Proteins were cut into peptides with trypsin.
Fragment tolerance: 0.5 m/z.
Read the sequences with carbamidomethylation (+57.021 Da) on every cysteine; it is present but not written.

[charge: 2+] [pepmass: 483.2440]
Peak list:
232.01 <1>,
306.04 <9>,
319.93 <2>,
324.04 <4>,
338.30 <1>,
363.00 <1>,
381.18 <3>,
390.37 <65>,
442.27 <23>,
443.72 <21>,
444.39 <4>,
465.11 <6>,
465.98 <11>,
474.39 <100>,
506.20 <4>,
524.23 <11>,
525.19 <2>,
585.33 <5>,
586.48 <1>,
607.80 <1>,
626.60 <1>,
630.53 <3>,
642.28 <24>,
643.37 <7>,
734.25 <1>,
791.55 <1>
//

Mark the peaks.
- 442.27: y_4
- 585.33: y_5 +E(me)
- 642.28: y_6 +G
- 390.37: y_7 2+ +H
- 324.04: b_3 +ADH
- 381.18: b_4 +G
- 524.23: b_5 +E(me)
- 306.04: b_3-H2O
- 506.20: b_5-H2O
- 474.39: precursor-H2O 2+
- 525.19: b_5 M+1
- 586.48: y_5 M+1
- 643.37: y_6 M+1

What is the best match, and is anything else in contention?
ADHGE(me)PIGR
Estimated probability: 90%

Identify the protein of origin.
Heat shock protein HSP 90-beta (HSP90AB1, P08238), residues 169 to 177 (other genes whose proteins hold it: 1).

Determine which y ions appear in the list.
y4, y5, y6 and y7.

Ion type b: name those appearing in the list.
b3, b4 and b5.